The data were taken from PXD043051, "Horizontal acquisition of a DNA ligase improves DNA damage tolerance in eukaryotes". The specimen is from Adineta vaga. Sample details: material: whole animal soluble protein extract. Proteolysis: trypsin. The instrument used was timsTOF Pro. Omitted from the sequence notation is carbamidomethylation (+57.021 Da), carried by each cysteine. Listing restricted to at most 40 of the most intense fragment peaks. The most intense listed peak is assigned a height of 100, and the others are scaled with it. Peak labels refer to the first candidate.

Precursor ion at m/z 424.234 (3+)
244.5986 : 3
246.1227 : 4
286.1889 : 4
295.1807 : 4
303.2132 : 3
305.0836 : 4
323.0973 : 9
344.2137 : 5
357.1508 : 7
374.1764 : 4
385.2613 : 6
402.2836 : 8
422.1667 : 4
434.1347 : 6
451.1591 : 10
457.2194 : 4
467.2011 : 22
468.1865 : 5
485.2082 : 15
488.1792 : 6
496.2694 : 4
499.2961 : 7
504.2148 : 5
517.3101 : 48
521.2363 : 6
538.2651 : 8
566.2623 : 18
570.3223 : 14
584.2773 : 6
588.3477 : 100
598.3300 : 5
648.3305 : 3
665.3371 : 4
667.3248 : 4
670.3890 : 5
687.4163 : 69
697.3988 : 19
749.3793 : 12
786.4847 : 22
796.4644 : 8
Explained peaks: {"y2+": 303.2132, "y3+": 402.2836, "y4+": 517.3101, "y5+": 588.3477, "y6+": 687.4163, "y6++": 344.2137, "y7+": 786.4847, "b3+": 357.1508, "b4+": 485.2082, "b5+": 584.2773, "y2-NH3+": 286.1889, "y3-NH3+": 385.2613, "y4-H2O+": 499.2961, "y6-NH3+": 670.3890, "b4-H2O+": 467.2011, "b4-NH3+": 468.1865, "b5-H2O+": 566.2623, "b6-H2O+": 665.3371, "a4+": 457.2194}
Assignment: QNNQVVADVKR (0.99)
Calculated mass: 1269.6789 Da
Bond coverage: 7 of 10
Measured neutral mass: 1269.680 Da